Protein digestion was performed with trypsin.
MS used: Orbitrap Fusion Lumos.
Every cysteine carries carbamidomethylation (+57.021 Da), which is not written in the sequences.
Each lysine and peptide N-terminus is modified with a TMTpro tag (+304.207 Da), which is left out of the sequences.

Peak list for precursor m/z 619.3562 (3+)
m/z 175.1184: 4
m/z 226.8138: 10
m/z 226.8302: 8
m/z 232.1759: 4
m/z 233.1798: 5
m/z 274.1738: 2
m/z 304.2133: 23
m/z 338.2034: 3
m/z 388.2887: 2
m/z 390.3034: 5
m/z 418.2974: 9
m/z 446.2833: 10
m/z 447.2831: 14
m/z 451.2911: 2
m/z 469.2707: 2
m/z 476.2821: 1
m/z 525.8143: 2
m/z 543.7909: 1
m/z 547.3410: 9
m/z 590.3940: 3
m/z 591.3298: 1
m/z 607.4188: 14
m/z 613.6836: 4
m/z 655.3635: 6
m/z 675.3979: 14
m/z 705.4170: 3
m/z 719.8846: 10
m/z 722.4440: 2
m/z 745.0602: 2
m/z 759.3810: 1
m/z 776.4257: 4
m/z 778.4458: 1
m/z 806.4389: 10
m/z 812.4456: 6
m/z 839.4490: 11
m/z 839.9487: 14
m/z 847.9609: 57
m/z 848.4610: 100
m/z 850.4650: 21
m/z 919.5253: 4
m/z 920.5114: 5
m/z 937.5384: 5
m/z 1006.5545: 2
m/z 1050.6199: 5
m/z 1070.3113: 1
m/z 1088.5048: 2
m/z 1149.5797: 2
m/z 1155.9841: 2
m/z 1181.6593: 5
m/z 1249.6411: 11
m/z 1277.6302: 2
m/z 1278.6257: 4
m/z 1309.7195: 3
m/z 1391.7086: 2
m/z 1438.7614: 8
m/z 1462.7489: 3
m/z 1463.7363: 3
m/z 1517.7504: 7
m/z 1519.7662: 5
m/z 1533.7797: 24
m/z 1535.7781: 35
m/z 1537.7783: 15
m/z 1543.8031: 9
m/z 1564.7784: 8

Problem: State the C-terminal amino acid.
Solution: Arginine (R)

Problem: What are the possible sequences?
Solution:
1) IEQMLSQDKR (confident)

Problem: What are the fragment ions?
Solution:
175.1184 y1
304.2133 y2²⁺
390.3034 a1
418.2974 b1
469.2707 y5²⁺
525.8143 y6²⁺
547.3410 b2
590.3940 y2-NH3
591.3298 y7²⁺
607.4188 y2
613.6836 prec-NH3³⁺
655.3635 y8²⁺
675.3979 b3
705.4170 y3-NH3
719.8846 y9²⁺
722.4440 y3
778.4458 a4
806.4389 b4
919.5253 b5
920.5114 y5-NH3
937.5384 y5
1006.5545 b6
1050.6199 y6
1181.6593 y7
1249.6411 b8
1309.7195 y8
1438.7614 y9

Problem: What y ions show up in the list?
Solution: y1, y2, y3, y5, y6, y7, y8 and y9.